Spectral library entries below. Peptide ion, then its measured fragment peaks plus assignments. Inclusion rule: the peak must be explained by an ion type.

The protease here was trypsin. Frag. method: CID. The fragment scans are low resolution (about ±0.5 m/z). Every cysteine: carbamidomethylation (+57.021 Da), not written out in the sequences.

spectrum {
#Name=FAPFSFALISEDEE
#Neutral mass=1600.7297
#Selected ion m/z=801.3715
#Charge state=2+
ion 463.1: 0.05 <b4>
ion 608.2: 0.81 <y5>
ion 609.1: 0.13 <y5 13C>
ion 697.3: 0.06 <b6>
ion 721.2: 0.18 <y6>
ion 722.3: 0.05 <y6 13C>
ion 768.5: 0.09 <b7>
ion 834.4: 0.10 <y7>
ion 881.4: 0.22 <b8>
ion 882.4: 0.07 <b8 13C>
ion 905.3: 0.09 <y8>
ion 994.5: 1.00 <b9>
ion 995.5: 0.36 <b9 13C>
ion 1139.4: 0.06 <y10>
}
Estimated probability: 0.99

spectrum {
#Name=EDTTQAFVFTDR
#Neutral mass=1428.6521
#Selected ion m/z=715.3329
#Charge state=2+
ion 538.2: 1.00 <y4>
ion 539.2: 0.23 <y4 13C>
ion 628.3: 0.69 <b6-H2O>
ion 637.3: 0.63 <y5>
ion 638.3: 0.33 <y5 13C>
ion 646.3: 0.61 <b6>
ion 706.4: 0.97 <precursor-H2O(2+)>
ion 775.3: 0.41 <b7-H2O>
ion 784.3: 0.60 <y6>
ion 785.4: 0.33 <y6 13C>
ion 793.2: 0.24 <b7>
ion 855.5: 0.28 <y7>
ion 875.3: 0.30 <b8-NH3>
ion 892.4: 0.61 <b8>
ion 983.4: 0.31 <y8>
ion 1021.4: 0.19 <b9-H2O>
}
Estimated probability: 0.99